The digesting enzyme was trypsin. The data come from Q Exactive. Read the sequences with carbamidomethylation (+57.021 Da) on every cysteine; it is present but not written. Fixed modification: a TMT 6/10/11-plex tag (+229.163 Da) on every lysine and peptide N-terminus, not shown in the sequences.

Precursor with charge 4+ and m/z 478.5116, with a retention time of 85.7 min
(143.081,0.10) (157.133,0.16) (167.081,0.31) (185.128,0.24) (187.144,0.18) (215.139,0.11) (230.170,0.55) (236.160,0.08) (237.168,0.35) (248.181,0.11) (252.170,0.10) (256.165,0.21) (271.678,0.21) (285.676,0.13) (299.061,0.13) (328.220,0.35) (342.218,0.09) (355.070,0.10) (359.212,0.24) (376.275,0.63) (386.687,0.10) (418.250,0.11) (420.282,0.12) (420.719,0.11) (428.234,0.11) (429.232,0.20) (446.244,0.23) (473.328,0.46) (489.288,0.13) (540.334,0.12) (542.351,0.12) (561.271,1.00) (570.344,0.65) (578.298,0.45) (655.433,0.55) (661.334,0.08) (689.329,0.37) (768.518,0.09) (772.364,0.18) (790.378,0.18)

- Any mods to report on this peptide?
  Reportable modification: yes; phosphorylation on S11.

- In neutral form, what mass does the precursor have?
  1910.017 Da; that is (m/z − 1.00728) times 4.

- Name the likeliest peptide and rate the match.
  ESDQTLAALLS[+79.9663]PK
Posterior probability: 99%
Also possible: none in contention

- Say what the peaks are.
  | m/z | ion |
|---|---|
| 376.275 | y1 +K |
| 473.328 | y2 +P |
| 237.168 | y2++ |
| 359.212 | b1 +E |
| 446.244 | b2 +S |
| 561.271 | b3 +D |
| 689.329 | b4 +Q |
| 790.378 | b5 +T |
| 542.351 | y3-H3PO4 |
| 271.678 | y3-H3PO4++ |
| 655.433 | y4-H3PO4 |
| 328.220 | y4-H3PO4++ |
| 768.518 | y5-H3PO4 |
| 420.282 | y6-H3PO4++ |
| 428.234 | b2-H2O |
| 772.364 | b5-H2O |
| 418.250 | a2 |
| 661.334 | a4 |
| 143.081 | int AA |
| 157.133 | int LA-CO |
| 185.128 | int LA |
| 187.144 | int TL-CO |
| 215.139 | int TL |
| 256.165 | int LAA |
| 230.170 | intact tag |

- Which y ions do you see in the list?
  y1 and y2.

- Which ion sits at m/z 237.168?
  Ion: y2++. m/z: 237.168. Corresponds to the last 2 residues (PK), charge 2+.

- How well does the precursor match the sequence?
  The mass error is +0.3 ppm, as the calculated m/z is 478.5115.